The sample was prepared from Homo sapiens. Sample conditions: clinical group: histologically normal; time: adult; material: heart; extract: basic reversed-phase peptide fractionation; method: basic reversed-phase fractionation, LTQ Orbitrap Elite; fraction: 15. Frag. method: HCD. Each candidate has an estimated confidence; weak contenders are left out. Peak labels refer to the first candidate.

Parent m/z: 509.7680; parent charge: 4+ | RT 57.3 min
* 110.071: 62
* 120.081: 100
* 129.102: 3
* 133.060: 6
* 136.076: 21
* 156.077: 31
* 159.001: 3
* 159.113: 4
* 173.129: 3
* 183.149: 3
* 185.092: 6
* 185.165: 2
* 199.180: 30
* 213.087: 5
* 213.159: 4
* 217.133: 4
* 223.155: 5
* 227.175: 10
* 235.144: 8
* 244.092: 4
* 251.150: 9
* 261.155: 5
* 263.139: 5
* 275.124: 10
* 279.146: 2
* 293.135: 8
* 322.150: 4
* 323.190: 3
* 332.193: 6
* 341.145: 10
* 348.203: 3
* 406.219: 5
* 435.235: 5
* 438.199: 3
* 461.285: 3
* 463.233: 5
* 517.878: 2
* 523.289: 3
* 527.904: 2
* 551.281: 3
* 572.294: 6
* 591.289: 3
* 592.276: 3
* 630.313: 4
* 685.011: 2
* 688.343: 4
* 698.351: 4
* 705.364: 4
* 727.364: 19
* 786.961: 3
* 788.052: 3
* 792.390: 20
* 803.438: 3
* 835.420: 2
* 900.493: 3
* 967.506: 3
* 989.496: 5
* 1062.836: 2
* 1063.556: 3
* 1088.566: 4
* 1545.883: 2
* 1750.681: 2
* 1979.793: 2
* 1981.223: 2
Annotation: {"156.077": "y1", "293.135": "y2", "406.219": "y3", "136.076": "y3(3+)", "630.313": "y5", "727.364": "y6", "989.496": "y8", "1088.566": "y9", "698.351": "b6", "835.420": "b7", "275.124": "y2-18", "217.133": "a2", "185.092": "int(PS)", "185.165": "int(IV-28)", "213.087": "int(PD)", "213.159": "int(IV)", "223.155": "int(IH-28)", "235.144": "int(VY-28)", "244.092": "int(DQ)", "251.150": "int(IH)", "263.139": "int(VY)", "322.150": "int(PSH)", "341.145": "int(PDQ)", "348.203": "int(PIH)", "435.235": "int(PSHL)", "438.199": "int(PDQP)", "461.285": "int(PIHI)", "551.281": "int(PDQPI)", "572.294": "int(PSHLH)", "688.343": "int(PDQPIH)", "110.071": "Imm-H", "120.081": "Imm-F"}
Suggested sequence: FPDQPIHIVYVPSHLHH
Match confidence: high
Other contenders: n/a
Modified residues: none
Calculated mass: 2035.0428 Da
Mass error: +0.0 ppm
Bonds covered: 9 of 16
Organism: Homo sapiens
Neutral mass: 2035.043 Da
Order not fixed by the main ion series: F1-I6, Y10-V11, S13-H14